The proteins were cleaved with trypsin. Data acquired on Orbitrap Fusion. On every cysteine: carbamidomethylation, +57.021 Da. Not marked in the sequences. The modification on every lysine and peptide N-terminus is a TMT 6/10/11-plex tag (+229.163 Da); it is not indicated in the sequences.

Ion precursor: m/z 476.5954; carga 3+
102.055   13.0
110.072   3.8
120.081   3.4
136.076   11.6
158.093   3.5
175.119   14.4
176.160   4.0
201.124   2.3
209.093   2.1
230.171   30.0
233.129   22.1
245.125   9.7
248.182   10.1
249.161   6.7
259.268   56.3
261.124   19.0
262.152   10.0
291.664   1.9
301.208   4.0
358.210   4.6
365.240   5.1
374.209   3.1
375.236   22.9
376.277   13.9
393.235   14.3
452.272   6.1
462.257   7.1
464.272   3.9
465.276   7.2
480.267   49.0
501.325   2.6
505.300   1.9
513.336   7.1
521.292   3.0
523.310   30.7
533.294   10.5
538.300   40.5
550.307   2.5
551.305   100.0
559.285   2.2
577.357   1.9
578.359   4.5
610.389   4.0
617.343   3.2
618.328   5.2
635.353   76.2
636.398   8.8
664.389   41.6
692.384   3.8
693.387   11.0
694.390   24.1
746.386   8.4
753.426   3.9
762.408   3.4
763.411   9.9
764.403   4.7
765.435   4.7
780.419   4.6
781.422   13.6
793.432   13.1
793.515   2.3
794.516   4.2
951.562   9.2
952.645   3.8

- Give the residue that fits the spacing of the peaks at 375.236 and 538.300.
  Subtraction gives 163.064, which matches the residue mass of tyrosine (Y) (163.063).

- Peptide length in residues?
  10 amino acid residues.

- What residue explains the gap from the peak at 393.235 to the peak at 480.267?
  A gap of 87.032 fits serine (S), residue mass 87.032.

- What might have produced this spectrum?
  YSALEPYISR
Assignment confidence: very strong

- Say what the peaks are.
  175.119,y1
262.152,y2
375.236,y3
538.300,y4
635.353,y5
764.403,y6
393.235,b1
480.267,b2
551.305,b3
664.389,b4
793.432,b5
158.093,y1-NH3
245.125,y2-NH3
358.210,y3-NH3
617.343,y5-H2O
618.328,y5-NH3
746.386,y6-H2O
462.257,b2-H2O
533.294,b3-H2O
365.240,a1
452.272,a2
523.310,a3
636.398,a4
765.435,a5
201.124,int IS
233.129,int PY-CO
261.124,int PY
374.209,int PYI
102.055,imm(E)
136.076,imm(Y)
230.171,cleaved tag

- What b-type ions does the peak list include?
  b1, b2, b3, b4 and b5.

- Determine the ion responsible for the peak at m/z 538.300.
  The identity of the m/z 538.300 peak is y4: the last 4 residues (YISR), charge 1+.

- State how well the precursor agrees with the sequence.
  Theory gives m/z 476.5959; the error is then -1.1 ppm.

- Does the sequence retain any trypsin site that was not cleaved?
  No.